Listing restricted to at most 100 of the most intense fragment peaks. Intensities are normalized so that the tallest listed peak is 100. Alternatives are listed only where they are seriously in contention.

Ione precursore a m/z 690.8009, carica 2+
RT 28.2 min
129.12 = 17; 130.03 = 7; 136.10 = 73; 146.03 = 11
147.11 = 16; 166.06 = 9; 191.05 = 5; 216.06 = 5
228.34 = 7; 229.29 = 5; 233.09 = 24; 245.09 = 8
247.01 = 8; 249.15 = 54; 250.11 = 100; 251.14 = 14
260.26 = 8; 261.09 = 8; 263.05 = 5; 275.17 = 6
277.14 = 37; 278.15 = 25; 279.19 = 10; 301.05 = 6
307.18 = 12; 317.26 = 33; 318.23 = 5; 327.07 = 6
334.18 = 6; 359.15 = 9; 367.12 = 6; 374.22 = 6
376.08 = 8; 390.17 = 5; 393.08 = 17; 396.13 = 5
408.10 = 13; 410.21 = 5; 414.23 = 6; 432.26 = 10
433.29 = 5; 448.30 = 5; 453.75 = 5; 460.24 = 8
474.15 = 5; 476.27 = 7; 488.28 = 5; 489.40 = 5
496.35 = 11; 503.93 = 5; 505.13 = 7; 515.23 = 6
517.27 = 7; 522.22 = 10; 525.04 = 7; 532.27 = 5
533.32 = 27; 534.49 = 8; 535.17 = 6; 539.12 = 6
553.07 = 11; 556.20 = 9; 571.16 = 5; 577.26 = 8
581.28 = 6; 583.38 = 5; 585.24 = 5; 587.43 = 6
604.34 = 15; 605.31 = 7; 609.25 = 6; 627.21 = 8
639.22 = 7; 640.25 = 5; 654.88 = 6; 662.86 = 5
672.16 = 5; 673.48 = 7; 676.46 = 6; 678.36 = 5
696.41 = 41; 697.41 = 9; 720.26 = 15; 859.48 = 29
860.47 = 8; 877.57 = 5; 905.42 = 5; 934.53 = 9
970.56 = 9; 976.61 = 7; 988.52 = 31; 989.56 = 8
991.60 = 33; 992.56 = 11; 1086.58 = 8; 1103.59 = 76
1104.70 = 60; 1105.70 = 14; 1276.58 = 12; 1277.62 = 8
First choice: NYDEYYTDGIK - 99%
Chemical formula: C62H85N13O23
Calculated monoisotopic mass: 1379.5881 Da
Precursor mass error: -0.6 ppm
Bonds covered: 9 of 10
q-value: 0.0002
From protein: Uncharacterized protein (Ccel_0822, B8I8G7)
Organism: Ruminiclostridium cellulolyticum
Precursor neutral mass: 1379.587 Da
Order not fixed by the main ion series: N1-Y2
Assigned peaks:
y1: 147.11
y2: 260.26
y3: 317.26
y4: 432.26
y5: 533.32
y6: 696.41
y7: 859.48
y8: 988.52
y9: 1103.59
b2: 278.15
b3: 393.08
b4: 522.22
y1-H2O: 129.12
y4-H2O: 414.23
y5-H2O: 515.23
y6-H2O: 678.36
y8-H2O: 970.56
y9-NH3: 1086.58
b3-NH3: 376.08
b4-NH3: 505.13
a2: 250.11
imm(Y): 136.10
y5 M+1: 534.49
y6 M+1: 697.41
y7 M+1: 860.47
y8 M+1: 989.56
y9 M+1: 1104.70

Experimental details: Cell pellets lysed in SDS/DTT buffer at 60 °C, TCA/acetone precipitation, filter-aided sample preparation with Trypsin/LysC digestion; 2D-LC-MS/MS, label-free, on an Orbitrap instrument. Proteins were subjected to digestion with trypsin. Peptides were fragmented with HCD and the spectra were recorded on LTQ Orbitrap Elite. The fragment scans are low resolution (about ±0.5 m/z).